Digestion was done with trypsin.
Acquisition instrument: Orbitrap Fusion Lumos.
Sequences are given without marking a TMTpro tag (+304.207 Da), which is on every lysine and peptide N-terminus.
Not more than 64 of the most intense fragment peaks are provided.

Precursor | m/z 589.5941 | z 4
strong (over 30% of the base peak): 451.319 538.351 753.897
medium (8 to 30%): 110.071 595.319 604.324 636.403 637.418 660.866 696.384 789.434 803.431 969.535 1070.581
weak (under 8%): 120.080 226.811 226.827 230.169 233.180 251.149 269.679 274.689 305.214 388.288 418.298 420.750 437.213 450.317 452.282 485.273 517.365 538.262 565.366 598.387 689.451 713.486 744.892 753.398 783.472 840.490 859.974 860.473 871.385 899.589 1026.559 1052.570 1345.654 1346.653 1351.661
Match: FLAFGETHLADVLVSK
Confidence: 99%
Monoisotopic mass: 2354.3495 Da
Mass error: -0.9 ppm
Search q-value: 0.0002
Observed mass: 2354.347 Da
Residues whose order the peaks leave open: none
Annotation:
b11²⁺: 753.897
y2: 538.351
y1: 451.319
b8²⁺: 604.324
b9²⁺: 660.866
y3: 637.418
b12²⁺: 803.431
b7: 1070.581
b10²⁺: 696.384
imm(H): 110.071
b3: 636.403
b8-H2O²⁺: 595.319
b6: 969.535
b2: 565.366
int. HLAD: 437.213
b4: 783.472
b7-H2O: 1052.570
b1: 452.282
b11-H2O²⁺: 744.892
y2²⁺: 269.679
imm(F): 120.080
cleaved tag: 305.214
b13²⁺+i: 860.473
b5: 840.490
b13²⁺: 859.974
int. HL: 251.149